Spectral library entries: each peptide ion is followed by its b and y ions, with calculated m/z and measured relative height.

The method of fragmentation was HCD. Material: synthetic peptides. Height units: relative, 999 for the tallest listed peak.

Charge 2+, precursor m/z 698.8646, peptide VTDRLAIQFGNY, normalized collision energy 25
182.0812 (121) y(1)
201.1234 (68) b(2)
296.1241 (238) y(2)
316.1503 (7) b(3)
353.1456 (132) y(3)
385.2320 (20) b(7)(2+)
449.2613 (150) b(8)(2+)
472.2514 (53) b(4)
500.2140 (322) y(4)
522.7955 (126) b(9)(2+)
551.3062 (108) b(10)(2+)
585.3355 (87) b(5)
608.3276 (109) b(11)(2+)
628.2725 (246) y(5)
656.3726 (304) b(6)
769.4567 (901) b(7)
812.3937 (11) y(7)
897.5153 (999) b(8)
925.4778 (10) y(8)
1044.5836 (444) b(9)
1081.5789 (8) y(9)
1101.6051 (366) b(10)
1196.6058 (40) y(10)
1215.6481 (116) b(11)
1297.6536 (18) y(11)

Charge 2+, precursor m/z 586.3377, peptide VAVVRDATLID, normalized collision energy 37
134.0448 (77) y(1)
171.1128 (220) b(2)
247.1288 (324) y(2)
270.1812 (62) b(3)
320.6925 (3) b(6)(2+)
356.2110 (16) b(7)(2+)
360.2129 (5) y(3)
369.2496 (8) b(4)
406.7349 (17) b(8)(2+)
463.2769 (4) b(9)(2+)
525.3508 (38) b(5)
640.3777 (67) b(6)
711.4148 (87) b(7)
803.4258 (30) y(7)
812.4625 (622) b(8)
902.4942 (73) y(8)
925.5466 (999) b(9)
1001.5626 (100) y(9)
1038.6306 (15) b(10)
1072.5997 (46) y(10)

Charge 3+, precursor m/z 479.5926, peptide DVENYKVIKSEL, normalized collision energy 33
132.1019 (502) y(1)
215.1026 (380) b(2)
261.1445 (293) y(2)
344.1452 (26) b(3)
348.1765 (81) y(3)
408.7631 (72) y(7)(2+)
458.1881 (20) b(4)
476.2715 (416) y(4)
490.2948 (118) y(8)(2+)
547.3162 (269) y(9)(2+)
588.8166 (55) b(10)(2+)
589.3555 (326) y(5)
611.8375 (999) y(10)(2+)
621.2515 (23) b(5)
661.3718 (105) y(11)(2+)
688.4240 (263) y(6)
816.5189 (133) y(7)
979.5823 (44) y(8)

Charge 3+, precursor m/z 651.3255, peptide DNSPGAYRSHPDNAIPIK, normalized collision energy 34
147.1128 (444) y(1)
230.0771 (721) b(2)
260.1969 (126) y(2)
317.1092 (128) b(3)
357.2496 (999) y(3)
434.2504 (153) y(8)(2+)
470.3337 (49) y(4)
541.3708 (19) y(5)
543.2416 (24) b(10)(2+)
546.2958 (165) y(10)(2+)
591.7679 (106) b(11)(2+)
649.2814 (35) b(12)(2+)
655.4138 (64) y(6)
705.8781 (30) y(12)(2+)
706.3029 (140) b(13)(2+)
741.3966 (72) y(13)(2+)
741.8215 (292) b(14)(2+)
769.9073 (94) y(14)(2+)
798.3635 (74) b(15)(2+)
818.4337 (229) y(15)(2+)
861.9497 (47) y(16)(2+)
867.4935 (85) y(8)
948.4170 (17) b(9)
1085.4760 (103) b(10)
1091.5844 (8) y(10)

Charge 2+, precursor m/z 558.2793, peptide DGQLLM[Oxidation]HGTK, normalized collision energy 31
147.1128 (258) y(1)
173.0557 (263) b(2)
248.1605 (96) y(2)
301.1143 (999) b(3)
305.1819 (276) y(3)
408.2258 (136) y(7)(2+)
414.1983 (222) b(4)
442.2408 (380) y(4)
472.2551 (42) y(8)(2+)
500.7658 (366) y(9)(2+)
527.2824 (42) b(5)
589.2762 (432) y(5)
702.3604 (909) y(6)
811.3767 (102) b(7)
815.4444 (764) y(7)
969.4459 (127) b(9)

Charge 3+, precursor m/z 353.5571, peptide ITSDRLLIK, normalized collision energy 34
147.1128 (951) y(1)
187.1441 (164) y(3)(2+)
215.1390 (50) b(2)
260.1969 (487) y(2)
287.1532 (39) b(5)(2+)
321.7367 (31) y(5)(2+)
343.6952 (19) b(6)(2+)
373.2809 (51) y(3)
379.2502 (21) y(6)(2+)
422.7662 (124) y(7)(2+)
473.2900 (158) y(8)(2+)
486.3650 (14) y(4)
573.2991 (464) b(5)
642.4661 (32) y(5)
686.3832 (999) b(6)
757.4930 (80) y(6)
799.4672 (234) b(7)
844.5251 (109) y(7)

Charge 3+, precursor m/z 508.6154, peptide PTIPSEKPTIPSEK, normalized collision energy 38
147.1128 (127) y(1)
182.0974 (42) y(3)(2+)
199.1077 (464) b(2)
230.6237 (6) y(4)(2+)
276.1554 (82) y(2)
312.1918 (105) b(3)
363.1874 (105) y(3)
377.2107 (8) b(7)(2+)
386.2160 (73) y(7)(2+)
425.7371 (3) b(8)(2+)
450.2635 (30) y(8)(2+)
460.2402 (999) y(4)
496.2766 (20) b(5)
514.7848 (2) y(9)(2+)
558.3008 (39) y(10)(2+)
573.3243 (98) y(5)
606.8271 (211) y(11)(2+)
625.3192 (37) b(6)
663.3692 (11) y(12)(2+)
674.3719 (73) y(6)
713.8930 (4) y(13)(2+)
753.4141 (187) b(7)
771.4247 (406) y(7)
850.4669 (5) b(8)
899.5197 (46) y(8)
1028.5623 (19) y(9)
1115.5942 (37) y(10)
1212.6471 (40) y(11)